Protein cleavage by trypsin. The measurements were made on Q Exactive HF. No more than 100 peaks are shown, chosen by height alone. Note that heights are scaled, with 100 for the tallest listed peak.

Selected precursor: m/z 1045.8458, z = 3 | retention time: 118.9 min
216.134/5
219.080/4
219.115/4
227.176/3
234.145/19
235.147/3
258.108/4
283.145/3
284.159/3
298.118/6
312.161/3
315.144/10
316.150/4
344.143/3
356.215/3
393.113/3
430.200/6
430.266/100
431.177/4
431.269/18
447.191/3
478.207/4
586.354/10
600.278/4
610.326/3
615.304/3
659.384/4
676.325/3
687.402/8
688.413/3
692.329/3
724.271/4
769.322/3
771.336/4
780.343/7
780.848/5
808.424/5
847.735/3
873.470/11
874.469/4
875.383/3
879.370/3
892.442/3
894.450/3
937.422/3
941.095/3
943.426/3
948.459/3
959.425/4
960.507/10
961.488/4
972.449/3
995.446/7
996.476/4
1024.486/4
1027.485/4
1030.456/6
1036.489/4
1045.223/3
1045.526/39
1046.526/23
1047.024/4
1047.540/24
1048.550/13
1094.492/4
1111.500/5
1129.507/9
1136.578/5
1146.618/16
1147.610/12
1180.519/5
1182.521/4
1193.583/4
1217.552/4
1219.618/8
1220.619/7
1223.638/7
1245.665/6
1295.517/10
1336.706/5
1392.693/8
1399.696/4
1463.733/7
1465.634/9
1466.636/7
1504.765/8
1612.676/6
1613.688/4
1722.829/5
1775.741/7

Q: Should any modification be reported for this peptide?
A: Yes. Modification entry: oxidation on M17.

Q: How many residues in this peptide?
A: Residues: 29.

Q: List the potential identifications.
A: EKQGQENSEVSVEDIAM(ox)VVSSWTGVPVSK
How sure: 99%
Competing matches: -

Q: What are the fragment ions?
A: 234.145 (y2), 430.266 (y4), 586.354 (y6), 687.402 (y7), 873.470 (y8), 960.507 (y9), 1047.540 (y10), 1146.618 (y11), 1245.665 (y12), 1392.693 (y13), 1463.733 (y14), 1030.456 (b9), 1129.507 (b10), 780.343 (b14^2), 995.446 (b18^2), 216.134 (y2-H2O), 1111.500 (b10-H2O), 771.336 (b14-H2O^2), 937.422 (b17-NH3^2), 1036.489 (b19-NH3^2), 219.080 (internal AM(ox)), 258.108 (internal QE), 284.159 (internal PVS), 316.150 (internal SEV), 344.143 (internal VED), 431.177 (internal SVED), 447.191 (internal DIAM(ox)), 235.147 (y2 M+1), 431.269 (y4 M+1), 780.848 (b14^2 M+1), 874.469 (y8 M+1), 1048.550 (y10 M+1)

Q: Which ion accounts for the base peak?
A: Ion y4 is the peak at m/z 430.266: the last 4 residues (PVSK), charge 1+.

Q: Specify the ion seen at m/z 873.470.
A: The identity of the m/z 873.470 peak is y8: the last 8 residues (WTGVPVSK), charge 1+.